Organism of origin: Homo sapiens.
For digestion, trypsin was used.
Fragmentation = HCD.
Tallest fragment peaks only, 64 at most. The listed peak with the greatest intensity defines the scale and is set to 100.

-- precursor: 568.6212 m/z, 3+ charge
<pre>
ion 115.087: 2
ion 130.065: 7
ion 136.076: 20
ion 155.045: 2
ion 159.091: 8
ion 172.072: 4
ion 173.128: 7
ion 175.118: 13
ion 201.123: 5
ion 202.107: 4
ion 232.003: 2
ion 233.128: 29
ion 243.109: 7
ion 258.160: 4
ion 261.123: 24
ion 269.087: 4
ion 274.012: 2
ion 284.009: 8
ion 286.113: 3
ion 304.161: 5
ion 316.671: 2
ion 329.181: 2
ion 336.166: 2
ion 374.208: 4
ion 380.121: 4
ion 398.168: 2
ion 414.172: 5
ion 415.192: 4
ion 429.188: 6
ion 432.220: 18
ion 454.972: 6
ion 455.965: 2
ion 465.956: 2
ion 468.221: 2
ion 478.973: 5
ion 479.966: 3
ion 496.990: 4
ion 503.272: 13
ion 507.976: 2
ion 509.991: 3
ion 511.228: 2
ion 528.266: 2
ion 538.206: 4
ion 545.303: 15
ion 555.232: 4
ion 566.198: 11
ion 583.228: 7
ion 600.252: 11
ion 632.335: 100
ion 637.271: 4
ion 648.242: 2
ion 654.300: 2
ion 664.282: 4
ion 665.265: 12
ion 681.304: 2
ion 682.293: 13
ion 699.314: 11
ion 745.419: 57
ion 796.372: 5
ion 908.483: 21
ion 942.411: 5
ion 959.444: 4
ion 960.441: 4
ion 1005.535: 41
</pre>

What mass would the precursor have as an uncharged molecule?
1702.842 Da, which is the difference m/z − 1.00728 multiplied by 3.

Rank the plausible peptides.
GNNQWVPYISLQER
Match confidence: very high

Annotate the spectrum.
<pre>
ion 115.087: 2 [none]
ion 130.065: 7 [none]
ion 136.076: 20 [Imm-Y]
ion 155.045: 2 [b2-NH3]
ion 159.091: 8 [Imm-W]
ion 172.072: 4 [b2]
ion 173.128: 7 [int IS-CO]
ion 175.118: 13 [y1]
ion 201.123: 5 [int IS]
ion 202.107: 4 [none]
ion 232.003: 2 [none]
ion 233.128: 29 [int PY-CO]
ion 243.109: 7 [int NQ]
ion 258.160: 4 [none]
ion 261.123: 24 [int PY]
ion 269.087: 4 [b3-NH3]
ion 274.012: 2 [none]
ion 284.009: 8 [none]
ion 286.113: 3 [b3]
ion 304.161: 5 [y2]
ion 316.671: 2 [y5 2+]
ion 329.181: 2 [int SLQ]
ion 336.166: 2 [none]
ion 374.208: 4 [int PYI]
ion 380.121: 4 [none]
ion 398.168: 2 [none]
ion 414.172: 5 [b4]
ion 415.192: 4 [y3-NH3]
ion 429.188: 6 [int NQW]
ion 432.220: 18 [y3]
ion 454.972: 6 [none]
ion 455.965: 2 [none]
ion 465.956: 2 [none]
ion 468.221: 2 [none]
ion 478.973: 5 [none]
ion 479.966: 3 [none]
ion 496.990: 4 [none]
ion 503.272: 13 [y8 2+]
ion 507.976: 2 [none]
ion 509.991: 3 [none]
ion 511.228: 2 [none]
ion 528.266: 2 [none]
ion 538.206: 4 [none]
ion 545.303: 15 [y4]
ion 555.232: 4 [none]
ion 566.198: 11 [none]
ion 583.228: 7 [b5-NH3]
ion 600.252: 11 [b5]
ion 632.335: 100 [y5]
ion 637.271: 4 [none]
ion 648.242: 2 [none]
ion 654.300: 2 [none]
ion 664.282: 4 [none]
ion 665.265: 12 [none]
ion 681.304: 2 [b6-H2O]
ion 682.293: 13 [b6-NH3]
ion 699.314: 11 [b6]
ion 745.419: 57 [y6]
ion 796.372: 5 [b7]
ion 908.483: 21 [y7]
ion 942.411: 5 [b8-NH3]
ion 959.444: 4 [b8]
ion 960.441: 4 [b8 isotope]
ion 1005.535: 41 [y8]
</pre>